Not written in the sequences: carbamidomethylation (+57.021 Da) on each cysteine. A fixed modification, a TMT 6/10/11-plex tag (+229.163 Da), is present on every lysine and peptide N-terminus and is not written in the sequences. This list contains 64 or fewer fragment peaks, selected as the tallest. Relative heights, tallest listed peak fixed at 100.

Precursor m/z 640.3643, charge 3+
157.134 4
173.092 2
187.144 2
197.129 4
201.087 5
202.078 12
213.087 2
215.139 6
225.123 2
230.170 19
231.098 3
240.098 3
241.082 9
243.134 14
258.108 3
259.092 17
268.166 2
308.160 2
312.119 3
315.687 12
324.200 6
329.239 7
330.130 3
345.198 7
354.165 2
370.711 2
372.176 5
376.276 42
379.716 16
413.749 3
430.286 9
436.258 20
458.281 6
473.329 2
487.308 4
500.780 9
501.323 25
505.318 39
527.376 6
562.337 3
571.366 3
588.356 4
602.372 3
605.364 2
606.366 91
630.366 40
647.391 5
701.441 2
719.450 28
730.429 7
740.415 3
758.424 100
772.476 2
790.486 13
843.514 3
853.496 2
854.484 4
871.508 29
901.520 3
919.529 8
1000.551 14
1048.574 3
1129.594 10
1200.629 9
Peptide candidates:
1) VTAEQLEEAITEK: 99%
Formula: C78[13C]8H145N17[15N]2O29
Calculated monoisotopic mass: 1918.0665 Da
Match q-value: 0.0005
Protein: Aminotransferase (EU348_21320, A0A411DT94)
Location: 152-164
Residues the ladder does not order: none
Ions assigned:
157.134 4 ?
173.092 2 internal TA
187.144 2 internal IT-CO
197.129 4 internal IT-H2O
201.087 5 internal AE
202.078 12 ?
213.087 2 internal TE-H2O
215.139 6 internal IT
225.123 2 internal LE-H2O
230.170 19 tag ion
231.098 3 internal TE
240.098 3 internal EQ-H2O
241.082 9 internal EE-H2O
243.134 14 internal LE
258.108 3 internal EQ
259.092 17 internal EE
268.166 2 ?
308.160 2 ?
312.119 3 internal EEA-H2O
315.687 12 ?
324.200 6 ?
329.239 7 b1
330.130 3 internal EEA
345.198 7 ?
354.165 2 internal LEE-H2O
370.711 2 ?
372.176 5 internal LEE
376.276 42 y1
379.716 16 ?
413.749 3 ?
430.286 9 b2
436.258 20 ?
458.281 6 ?
473.329 2 a3
487.308 4 y2-H2O
500.780 9 ?
501.323 25 b3
505.318 39 y2
527.376 6 ?
562.337 3 ?
571.366 3 ?
588.356 4 y3-H2O
602.372 3 a4
605.364 2 ?
606.366 91 y3
630.366 40 b4
647.391 5 ?
701.441 2 y4-H2O
719.450 28 y4
730.429 7 a5
740.415 3 b5-H2O
758.424 100 b5
772.476 2 y5-H2O
790.486 13 y5
843.514 3 a6
853.496 2 b6-H2O
854.484 4 b6-NH3
871.508 29 b6
901.520 3 y6-H2O
919.529 8 y6
1000.551 14 b7
1048.574 3 y7
1129.594 10 b8
1200.629 9 b9

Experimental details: Sample: Chryseobacterium sp. P567. Experimental condition: strain: WX1; material: cells; time: 24 h; medium: doxycycline degradation medium. Digestion: trypsin. These are HCD spectra acquired on Orbitrap Exploris 480.